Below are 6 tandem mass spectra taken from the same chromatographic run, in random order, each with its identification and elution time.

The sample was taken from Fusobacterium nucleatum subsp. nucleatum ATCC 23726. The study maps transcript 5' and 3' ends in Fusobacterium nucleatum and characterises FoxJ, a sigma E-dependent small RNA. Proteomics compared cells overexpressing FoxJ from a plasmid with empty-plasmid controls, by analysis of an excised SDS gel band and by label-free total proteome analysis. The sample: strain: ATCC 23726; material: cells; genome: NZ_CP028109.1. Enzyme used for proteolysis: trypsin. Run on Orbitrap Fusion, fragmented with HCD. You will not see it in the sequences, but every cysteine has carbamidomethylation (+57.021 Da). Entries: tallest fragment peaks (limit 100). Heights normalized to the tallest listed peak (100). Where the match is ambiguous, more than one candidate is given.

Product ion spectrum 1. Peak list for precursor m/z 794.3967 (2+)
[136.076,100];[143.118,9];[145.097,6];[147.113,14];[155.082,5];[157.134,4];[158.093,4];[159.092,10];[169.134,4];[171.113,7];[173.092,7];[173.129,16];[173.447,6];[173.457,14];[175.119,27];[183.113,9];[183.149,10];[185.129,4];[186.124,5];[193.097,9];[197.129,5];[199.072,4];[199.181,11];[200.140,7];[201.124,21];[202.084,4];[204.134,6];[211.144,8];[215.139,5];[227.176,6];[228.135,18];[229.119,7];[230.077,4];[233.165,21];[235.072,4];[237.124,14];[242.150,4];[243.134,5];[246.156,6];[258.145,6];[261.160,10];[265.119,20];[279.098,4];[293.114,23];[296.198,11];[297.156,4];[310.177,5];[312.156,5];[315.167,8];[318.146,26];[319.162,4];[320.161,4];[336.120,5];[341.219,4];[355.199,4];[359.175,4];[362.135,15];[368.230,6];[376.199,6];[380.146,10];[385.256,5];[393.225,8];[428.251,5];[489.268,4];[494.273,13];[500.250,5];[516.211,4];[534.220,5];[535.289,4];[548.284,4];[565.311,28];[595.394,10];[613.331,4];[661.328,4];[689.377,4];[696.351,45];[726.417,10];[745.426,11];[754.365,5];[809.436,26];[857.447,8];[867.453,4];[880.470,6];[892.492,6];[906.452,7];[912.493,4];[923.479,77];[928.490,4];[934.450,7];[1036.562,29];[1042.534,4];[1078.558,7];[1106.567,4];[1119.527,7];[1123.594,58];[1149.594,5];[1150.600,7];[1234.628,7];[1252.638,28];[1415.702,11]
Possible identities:
1) ATYESINLMATFAR	0.99
Peak identities:
m/z 136.076: Imm-Y
m/z 923.479: y8
m/z 1123.594: y10
m/z 696.351: y6
m/z 1036.562: y9
m/z 565.311: y5
m/z 1252.638: y11
m/z 175.119: y1
m/z 809.436: y7
m/z 318.146: b3-H2O
m/z 293.114: YE internal
m/z 201.124: SI internal
m/z 265.119: TY internal
m/z 228.135: IN internal
m/z 173.129: SI-CO internal
m/z 362.135: YES-H2O internal
m/z 237.124: TY-CO internal
m/z 494.273: y4
m/z 1415.702: y12
m/z 380.146: YES internal
m/z 183.113: SI-H2O internal
m/z 315.167: SIN internal
m/z 393.225: y3
m/z 200.140: IN-CO internal
m/z 173.092: b2
m/z 906.452: y8-NH3
m/z 1234.628: y11-H2O
m/z 145.097: a2
m/z 246.156: y2
m/z 376.199: y3-NH3
m/z 534.220: b5-H2O
m/z 155.082: b2-H2O
m/z 428.251: SINL internal
m/z 341.219: INL internal
m/z 320.161: ATF internal
m/z 1106.567: y10-NH3
m/z 548.284: y5-NH3
m/z 297.156: SIN-H2O internal
m/z 158.093: y1-NH3
m/z 359.175: NLM internal
Recorded at 103.8 min

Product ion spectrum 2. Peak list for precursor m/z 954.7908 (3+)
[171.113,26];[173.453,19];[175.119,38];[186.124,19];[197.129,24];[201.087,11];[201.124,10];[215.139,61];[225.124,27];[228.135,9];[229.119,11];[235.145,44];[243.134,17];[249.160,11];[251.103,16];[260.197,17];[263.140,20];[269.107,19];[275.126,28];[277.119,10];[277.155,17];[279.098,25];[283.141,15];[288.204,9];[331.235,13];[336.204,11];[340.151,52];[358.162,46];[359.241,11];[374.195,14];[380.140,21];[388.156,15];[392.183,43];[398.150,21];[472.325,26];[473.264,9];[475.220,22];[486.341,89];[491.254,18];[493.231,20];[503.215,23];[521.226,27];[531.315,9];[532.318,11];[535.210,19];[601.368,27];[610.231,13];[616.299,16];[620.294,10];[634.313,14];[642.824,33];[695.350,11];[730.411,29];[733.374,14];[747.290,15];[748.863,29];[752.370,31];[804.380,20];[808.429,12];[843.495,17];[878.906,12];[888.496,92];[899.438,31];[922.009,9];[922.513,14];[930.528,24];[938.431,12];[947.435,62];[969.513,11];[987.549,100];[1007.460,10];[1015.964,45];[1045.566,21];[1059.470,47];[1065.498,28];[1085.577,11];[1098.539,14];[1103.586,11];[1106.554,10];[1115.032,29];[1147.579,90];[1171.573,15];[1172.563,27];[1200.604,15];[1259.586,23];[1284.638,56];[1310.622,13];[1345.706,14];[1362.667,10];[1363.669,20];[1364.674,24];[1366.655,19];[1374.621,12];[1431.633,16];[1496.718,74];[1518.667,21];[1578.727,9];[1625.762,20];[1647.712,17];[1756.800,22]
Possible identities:
1) ELDYLVVHHMEPDHCGSIEELALR	0.99
Peak identities:
m/z 987.549: y9
m/z 1147.579: y10
m/z 1496.718: y13
m/z 947.435: y16^2
m/z 215.139: a2
m/z 1284.638: y11
m/z 340.151: b3-H2O
m/z 358.162: b3
m/z 1015.964: y17^2
m/z 392.183: LDY internal
m/z 175.119: y1
m/z 642.824: y11^2
m/z 730.411: y6
m/z 748.863: y13^2
m/z 1115.032: y19^2
m/z 1065.498: y18^2
m/z 275.126: HH internal
m/z 521.226: b4
m/z 601.368: y5
m/z 225.124: b2-H2O
m/z 472.325: y4
m/z 279.098: DY internal
m/z 930.528: y8
m/z 503.215: b4-H2O
m/z 1756.800: y15
m/z 398.150: HME internal
m/z 380.140: HME-H2O internal
m/z 804.380: y14-H2O^2
m/z 493.231: a4
m/z 1625.762: y14
m/z 535.210: HHME internal
m/z 269.107: HM internal
m/z 1366.655: b11
m/z 491.254: DYLV internal
m/z 843.495: y7
m/z 243.134: b2
m/z 277.155: YL internal
m/z 251.103: DY-CO internal
m/z 616.299: b5-H2O
m/z 1171.573: y20^2
m/z 374.195: VHH internal
m/z 733.374: b6
m/z 634.313: b5
m/z 1310.622: y22^2
m/z 938.431: y16-H2O^2
m/z 878.906: y15^2
m/z 229.119: LD internal
m/z 336.204: VVH internal
m/z 969.513: b8
m/z 249.160: YL-CO internal
m/z 359.241: y3
m/z 201.124: SI internal
m/z 1007.460: y17-NH3^2
m/z 473.264: VVHH internal
m/z 288.204: y2
m/z 1578.727: b13
Recorded at 90.4 min

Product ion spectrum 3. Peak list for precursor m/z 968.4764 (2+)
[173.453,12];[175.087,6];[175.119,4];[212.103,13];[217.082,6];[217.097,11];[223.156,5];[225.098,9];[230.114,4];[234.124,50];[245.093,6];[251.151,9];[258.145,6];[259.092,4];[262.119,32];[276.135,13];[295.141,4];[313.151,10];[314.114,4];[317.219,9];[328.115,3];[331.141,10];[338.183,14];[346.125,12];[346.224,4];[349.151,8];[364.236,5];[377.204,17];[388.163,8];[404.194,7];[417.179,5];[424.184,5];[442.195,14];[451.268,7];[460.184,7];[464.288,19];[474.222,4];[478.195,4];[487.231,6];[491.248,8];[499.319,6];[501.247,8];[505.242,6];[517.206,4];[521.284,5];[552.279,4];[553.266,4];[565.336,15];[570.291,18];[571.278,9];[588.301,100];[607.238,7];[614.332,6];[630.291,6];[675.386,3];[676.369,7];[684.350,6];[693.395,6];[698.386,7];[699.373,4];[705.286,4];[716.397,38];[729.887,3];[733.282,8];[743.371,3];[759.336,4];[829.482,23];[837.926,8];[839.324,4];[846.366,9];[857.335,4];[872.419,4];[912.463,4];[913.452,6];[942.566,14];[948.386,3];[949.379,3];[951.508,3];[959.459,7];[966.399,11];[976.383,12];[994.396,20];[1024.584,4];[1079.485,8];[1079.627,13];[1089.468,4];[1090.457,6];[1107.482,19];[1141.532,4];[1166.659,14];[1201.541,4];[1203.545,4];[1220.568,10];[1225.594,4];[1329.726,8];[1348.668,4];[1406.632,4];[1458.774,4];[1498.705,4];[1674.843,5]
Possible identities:
1) NFSEEYSHIIKPNTEK	0.99
Peak identities:
m/z 588.301: y5
m/z 234.124: a2
m/z 716.397: y6
m/z 262.119: b2
m/z 829.482: y7
m/z 994.396: b8
m/z 1107.482: b9
m/z 570.291: y5-H2O
m/z 377.204: y3
m/z 942.566: y8
m/z 338.183: SHI internal
m/z 442.195: PNTE internal
m/z 1166.659: y10
m/z 1079.627: y9
m/z 212.103: PN internal
m/z 346.125: SEE internal
m/z 976.383: b8-H2O
m/z 966.399: a8
m/z 331.141: b3-H2O
m/z 313.151: PNT internal
m/z 1220.568: b10
m/z 225.098: SH internal
m/z 251.151: HI internal
m/z 571.278: y5-NH3
m/z 349.151: b3
m/z 491.248: y4
m/z 1079.485: a9
m/z 837.926: y14^2
m/z 1329.726: y11
m/z 388.163: YSH internal
m/z 501.247: YSHI internal
m/z 698.386: y6-H2O
m/z 460.184: b4-H2O
m/z 451.268: SHII internal
m/z 607.238: b5
m/z 217.082: SE internal
m/z 1090.457: b9-NH3
m/z 245.093: b2-NH3
m/z 258.145: y2-H2O
m/z 223.156: HI-CO internal
m/z 1674.843: y14
m/z 364.236: HII internal
m/z 259.092: EE internal
m/z 1458.774: y12
m/z 517.206: EYSH internal
m/z 1203.545: b10-NH3
m/z 699.373: y6-NH3
m/z 478.195: b4
m/z 474.222: y4-NH3
m/z 295.141: PNT-H2O internal
m/z 1348.668: b11
m/z 857.335: b7
m/z 839.324: b7-H2O
m/z 1089.468: b9-H2O
m/z 328.115: SEE-H2O internal
m/z 729.887: y12^2
Recorded at 63.3 min

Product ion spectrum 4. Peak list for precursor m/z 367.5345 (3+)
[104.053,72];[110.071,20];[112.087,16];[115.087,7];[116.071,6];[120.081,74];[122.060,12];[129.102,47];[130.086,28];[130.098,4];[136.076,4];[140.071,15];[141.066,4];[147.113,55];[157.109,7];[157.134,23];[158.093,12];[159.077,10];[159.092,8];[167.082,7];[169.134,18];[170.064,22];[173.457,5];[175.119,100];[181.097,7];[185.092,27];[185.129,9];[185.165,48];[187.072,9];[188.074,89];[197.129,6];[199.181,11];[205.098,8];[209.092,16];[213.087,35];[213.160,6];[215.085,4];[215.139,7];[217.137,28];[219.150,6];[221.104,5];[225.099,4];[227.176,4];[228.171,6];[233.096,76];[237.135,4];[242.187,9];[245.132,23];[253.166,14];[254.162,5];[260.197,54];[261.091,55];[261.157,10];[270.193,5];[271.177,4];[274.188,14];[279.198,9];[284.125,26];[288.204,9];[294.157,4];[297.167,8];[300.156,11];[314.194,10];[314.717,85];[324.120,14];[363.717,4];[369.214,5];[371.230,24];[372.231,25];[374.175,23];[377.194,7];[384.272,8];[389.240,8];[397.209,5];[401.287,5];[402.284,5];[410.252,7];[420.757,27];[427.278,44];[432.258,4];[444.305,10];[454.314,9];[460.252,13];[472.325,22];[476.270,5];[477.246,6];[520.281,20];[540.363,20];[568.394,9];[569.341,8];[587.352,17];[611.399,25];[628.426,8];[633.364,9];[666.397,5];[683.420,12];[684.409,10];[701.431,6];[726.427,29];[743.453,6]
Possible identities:
1) MEPDAILRR	0.99
Peak identities:
m/z 175.119: y1
m/z 314.717: y5^2
m/z 233.096: a2
m/z 104.053: Imm-M
m/z 261.091: b2
m/z 427.278: y3-NH3
m/z 726.427: y6-NH3
m/z 420.757: y7^2
m/z 284.125: PDA internal
m/z 372.231: y6^2
m/z 611.399: y5-NH3
m/z 540.363: y4-NH3
m/z 112.087: Imm-R-NH3
m/z 158.093: y1-NH3
m/z 300.156: DAI internal
m/z 444.305: y3
m/z 314.194: y2-NH3
m/z 279.198: y4^2
m/z 454.314: AILR internal
m/z 628.426: y5
m/z 157.109: y1-H2O
m/z 743.453: y6
m/z 476.270: y8-H2O^2
m/z 397.209: PDAI internal
m/z 666.397: PDAILR internal
m/z 363.717: y6-NH3^2
Recorded at 57.5 min

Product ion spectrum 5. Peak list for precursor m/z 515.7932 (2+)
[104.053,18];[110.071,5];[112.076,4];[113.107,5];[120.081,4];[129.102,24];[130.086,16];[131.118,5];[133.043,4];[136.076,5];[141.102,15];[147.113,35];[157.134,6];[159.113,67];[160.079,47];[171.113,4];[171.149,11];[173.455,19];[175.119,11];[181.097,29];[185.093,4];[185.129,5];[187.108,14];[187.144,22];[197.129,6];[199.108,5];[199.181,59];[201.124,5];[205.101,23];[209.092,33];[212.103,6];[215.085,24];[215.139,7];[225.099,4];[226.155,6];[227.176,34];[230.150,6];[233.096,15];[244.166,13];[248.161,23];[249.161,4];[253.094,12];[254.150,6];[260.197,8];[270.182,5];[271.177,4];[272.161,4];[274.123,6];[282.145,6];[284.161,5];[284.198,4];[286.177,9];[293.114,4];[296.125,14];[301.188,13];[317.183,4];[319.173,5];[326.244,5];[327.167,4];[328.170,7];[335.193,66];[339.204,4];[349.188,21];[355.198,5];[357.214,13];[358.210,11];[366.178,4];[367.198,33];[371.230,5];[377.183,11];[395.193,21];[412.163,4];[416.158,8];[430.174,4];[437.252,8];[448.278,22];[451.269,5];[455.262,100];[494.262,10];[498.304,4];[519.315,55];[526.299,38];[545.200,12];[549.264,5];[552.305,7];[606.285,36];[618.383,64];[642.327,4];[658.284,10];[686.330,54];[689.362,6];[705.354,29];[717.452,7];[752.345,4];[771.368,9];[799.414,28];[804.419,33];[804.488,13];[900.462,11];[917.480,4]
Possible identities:
1) EPSVVAISTK	0.99
Peak identities:
m/z 335.193: y3
m/z 618.383: y6
m/z 519.315: y5
m/z 147.113: y1
m/z 209.092: b2-H2O
m/z 129.102: y1-H2O
m/z 248.161: y2
m/z 448.278: y4
m/z 395.193: b4-H2O
m/z 130.086: y1-NH3
m/z 296.125: b3-H2O
m/z 357.214: SVVA internal
m/z 804.488: y8
m/z 494.262: b5-H2O
m/z 286.177: SVV internal
m/z 717.452: y7
m/z 230.150: y2-H2O
m/z 254.150: AIS-H2O internal
m/z 451.269: y9^2
m/z 371.230: VAIS internal
m/z 199.108: a2
m/z 284.161: PSV internal
m/z 270.182: VVA internal
m/z 284.198: VAI internal
m/z 317.183: y3-H2O
m/z 272.161: AIS internal
Looks chimeric with: MTLCAPGGPK [z=2] - b2 233.096, y2 244.166, y3 301.188, y4 358.210, y5 455.262, y6 526.299, y7 686.330, y8 799.414, y9 900.462
Recorded at 53.1 min

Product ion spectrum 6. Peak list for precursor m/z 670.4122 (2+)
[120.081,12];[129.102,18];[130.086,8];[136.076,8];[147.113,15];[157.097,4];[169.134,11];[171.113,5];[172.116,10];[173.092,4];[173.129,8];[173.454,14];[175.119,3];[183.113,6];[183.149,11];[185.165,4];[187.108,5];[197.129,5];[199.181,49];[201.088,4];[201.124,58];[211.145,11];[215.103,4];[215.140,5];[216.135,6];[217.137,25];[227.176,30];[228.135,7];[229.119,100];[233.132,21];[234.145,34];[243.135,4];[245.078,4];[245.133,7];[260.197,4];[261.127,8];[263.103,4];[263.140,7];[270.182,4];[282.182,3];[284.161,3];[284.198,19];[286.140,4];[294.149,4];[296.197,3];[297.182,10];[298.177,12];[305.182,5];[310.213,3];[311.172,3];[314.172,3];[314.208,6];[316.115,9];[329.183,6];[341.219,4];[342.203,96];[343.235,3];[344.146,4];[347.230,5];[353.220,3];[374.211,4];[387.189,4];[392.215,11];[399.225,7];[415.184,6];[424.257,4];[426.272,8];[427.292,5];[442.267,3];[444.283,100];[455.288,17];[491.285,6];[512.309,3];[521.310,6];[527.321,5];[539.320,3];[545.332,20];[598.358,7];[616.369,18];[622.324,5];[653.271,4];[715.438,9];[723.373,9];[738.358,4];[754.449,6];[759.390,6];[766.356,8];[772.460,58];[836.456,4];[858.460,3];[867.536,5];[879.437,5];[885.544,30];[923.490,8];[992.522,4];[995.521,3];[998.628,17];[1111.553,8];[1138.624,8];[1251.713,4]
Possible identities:
1) DLIILGVATPISK	0.99
Peak identities:
m/z 444.283: y4
m/z 229.119: b2
m/z 342.203: b3
m/z 201.124: a2
m/z 772.460: y8
m/z 199.181: LI-CO internal
m/z 234.145: y2
m/z 885.544: y9
m/z 227.176: LI internal
m/z 545.332: y5
m/z 284.198: ILG internal
m/z 616.369: y6
m/z 129.102: y1-H2O
m/z 455.288: b4
m/z 998.628: y10
m/z 147.113: y1
m/z 298.177: PIS internal
m/z 183.149: PI-CO internal
m/z 211.145: PI internal
m/z 715.438: y7
m/z 426.272: y4-H2O
m/z 130.086: y1-NH3
m/z 399.225: TPIS internal
m/z 598.358: y6-H2O
m/z 228.135: GVA internal
m/z 329.183: GVAT internal
m/z 314.208: a3
m/z 216.135: y2-H2O
m/z 754.449: y8-H2O
m/z 171.113: LG internal
m/z 527.321: y5-H2O
m/z 347.230: y3
m/z 867.536: y9-H2O
m/z 427.292: a4
m/z 173.092: AT internal
m/z 341.219: LGVA internal
m/z 157.097: GV internal
m/z 270.182: LGV internal
Recorded at 108.5 min